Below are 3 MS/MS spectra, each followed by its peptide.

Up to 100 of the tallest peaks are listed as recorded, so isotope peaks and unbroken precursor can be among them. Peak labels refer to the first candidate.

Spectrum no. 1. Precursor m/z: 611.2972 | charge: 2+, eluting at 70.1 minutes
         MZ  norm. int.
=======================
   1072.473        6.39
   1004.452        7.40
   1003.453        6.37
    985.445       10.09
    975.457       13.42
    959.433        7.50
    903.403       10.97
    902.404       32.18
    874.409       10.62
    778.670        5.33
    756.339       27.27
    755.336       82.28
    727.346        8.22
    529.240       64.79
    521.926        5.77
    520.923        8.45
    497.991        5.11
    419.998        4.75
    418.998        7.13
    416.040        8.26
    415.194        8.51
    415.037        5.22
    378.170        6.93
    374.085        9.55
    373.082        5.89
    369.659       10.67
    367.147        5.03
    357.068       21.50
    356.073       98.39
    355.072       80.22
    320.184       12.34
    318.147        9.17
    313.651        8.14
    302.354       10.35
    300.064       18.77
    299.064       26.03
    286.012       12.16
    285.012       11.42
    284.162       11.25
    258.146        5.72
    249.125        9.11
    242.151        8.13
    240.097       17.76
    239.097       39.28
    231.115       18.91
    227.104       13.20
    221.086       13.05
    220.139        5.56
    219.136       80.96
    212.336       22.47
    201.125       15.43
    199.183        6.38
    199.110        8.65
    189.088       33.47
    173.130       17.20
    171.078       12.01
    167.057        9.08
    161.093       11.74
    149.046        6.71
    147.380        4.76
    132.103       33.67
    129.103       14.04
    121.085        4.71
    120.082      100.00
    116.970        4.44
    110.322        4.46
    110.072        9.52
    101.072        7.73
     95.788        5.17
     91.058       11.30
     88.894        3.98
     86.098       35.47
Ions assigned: imm. F 120.08, b6 755.34, y2 219.14, b4 529.24, imm. L/I 86.10, y1 132.10, int(TS) 189.09, b7 902.40, b6 isotope 756.34, int(FT-18) 231.12, y2-18 201.13, a8 975.46, int(PE) 227.10, y3 320.18, int(TS-18) 171.08, int(TS-28) 161.09, b7 isotope 903.40, b6-17(2+) 369.66, a7 874.41, b8-18 985.45, int(FT) 249.13, int(PE-28) 199.11, b3 415.19, a6 727.35, b5(2+) 313.65, b8 isotope 1004.45, b6(2+) 378.17, b9-18 1072.47, b8 1003.45, y2 isotope 220.14, imm. F isotope 121.09
Peptide matches:
1) REENPEFTSL (prob. 99%)
Modified residues: none | Bonds covered: 7 of 9 | Observed mass: 1220.580 Da

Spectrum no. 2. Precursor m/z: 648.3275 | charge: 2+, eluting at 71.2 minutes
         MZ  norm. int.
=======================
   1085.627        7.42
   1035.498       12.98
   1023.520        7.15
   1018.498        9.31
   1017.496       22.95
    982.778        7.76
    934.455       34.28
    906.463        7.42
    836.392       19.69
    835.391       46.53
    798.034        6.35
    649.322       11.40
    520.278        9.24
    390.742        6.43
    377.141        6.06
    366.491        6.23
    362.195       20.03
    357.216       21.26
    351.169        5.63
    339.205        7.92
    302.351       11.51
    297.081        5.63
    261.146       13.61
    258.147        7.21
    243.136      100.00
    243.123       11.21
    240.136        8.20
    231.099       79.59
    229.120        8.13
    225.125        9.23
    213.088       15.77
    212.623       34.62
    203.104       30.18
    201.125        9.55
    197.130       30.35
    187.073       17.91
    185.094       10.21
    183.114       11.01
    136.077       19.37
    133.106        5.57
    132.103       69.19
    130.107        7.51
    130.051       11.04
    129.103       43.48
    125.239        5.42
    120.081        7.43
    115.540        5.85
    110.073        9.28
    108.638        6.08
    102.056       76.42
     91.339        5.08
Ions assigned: y2-18 243.14, int(TE) 231.10, imm. E 102.06, y1 132.10, b7 835.39, b8 934.46, int(TE-28) 203.10, b9-18 1017.50, b3 357.22, y3 362.20, b7 isotope 836.39, imm. Y 136.08, int(EG) 187.07, int(TE-18) 213.09, y2 261.15, b9 1035.50, int(VT-18) 183.11, int(VT) 201.13, b9-18 isotope 1018.50, b4 520.28, b2-18 240.14, int(EV) 229.12, b3-18 339.21, a8 906.46, b2 258.15, y1 isotope 133.11
Peptide matches:
1) KEVYEGEVTEL (prob. 99%)
Modified residues: none | Bonds covered: 7 of 10 | Observed mass: 1294.640 Da

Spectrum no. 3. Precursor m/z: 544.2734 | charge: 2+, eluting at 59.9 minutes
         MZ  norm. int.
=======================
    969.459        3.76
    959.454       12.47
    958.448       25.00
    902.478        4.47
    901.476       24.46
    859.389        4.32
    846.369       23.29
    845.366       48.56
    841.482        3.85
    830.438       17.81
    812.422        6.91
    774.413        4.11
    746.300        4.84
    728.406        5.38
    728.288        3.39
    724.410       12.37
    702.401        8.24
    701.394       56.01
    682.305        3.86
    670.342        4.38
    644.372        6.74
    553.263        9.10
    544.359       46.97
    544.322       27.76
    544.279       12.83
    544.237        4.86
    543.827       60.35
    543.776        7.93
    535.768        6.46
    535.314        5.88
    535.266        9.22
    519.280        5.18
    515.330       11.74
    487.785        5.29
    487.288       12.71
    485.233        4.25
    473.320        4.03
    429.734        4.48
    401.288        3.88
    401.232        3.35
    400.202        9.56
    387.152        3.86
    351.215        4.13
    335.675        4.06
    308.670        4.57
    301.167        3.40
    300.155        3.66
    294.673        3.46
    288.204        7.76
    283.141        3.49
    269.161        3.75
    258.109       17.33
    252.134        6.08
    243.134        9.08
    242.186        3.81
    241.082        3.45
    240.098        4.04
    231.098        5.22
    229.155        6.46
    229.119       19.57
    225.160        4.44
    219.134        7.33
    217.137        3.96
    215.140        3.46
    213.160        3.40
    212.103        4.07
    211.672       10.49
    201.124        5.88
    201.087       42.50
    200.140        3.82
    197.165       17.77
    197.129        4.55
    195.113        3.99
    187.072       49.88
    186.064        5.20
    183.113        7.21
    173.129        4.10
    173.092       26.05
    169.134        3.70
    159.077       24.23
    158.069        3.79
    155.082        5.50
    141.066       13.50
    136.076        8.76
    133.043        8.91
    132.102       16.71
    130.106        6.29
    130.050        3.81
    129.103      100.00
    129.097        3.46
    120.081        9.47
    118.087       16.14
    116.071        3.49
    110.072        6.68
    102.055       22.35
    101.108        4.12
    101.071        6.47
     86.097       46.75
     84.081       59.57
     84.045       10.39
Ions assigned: y6 701.39, b2 187.07, imm. L/I 86.10, y8 901.48, a2 159.08, imm. E 102.06, y7 830.44, b3 258.11, y1 132.10, y4 515.33, imm. E-18 84.05, precursor-18(2+) 535.27, y6 isotope 702.40, y2 288.20, y7-18 812.42, y5 644.37, precursor-18(2+) isotope 535.77, y8 isotope 902.48, b3-18 240.10, y3 401.29, b4 387.15
Peptide matches:
1) GEAEGENLRL (prob. 99%)
Modified residues: none | Bonds covered: 8 of 9 | Observed mass: 1086.532 Da

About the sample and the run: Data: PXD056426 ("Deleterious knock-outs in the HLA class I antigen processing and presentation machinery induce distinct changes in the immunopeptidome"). The biological material was derived from Homo sapiens. The workflow contained no protease digestion step. Run on Q Exactive HF, fragmented with HCD.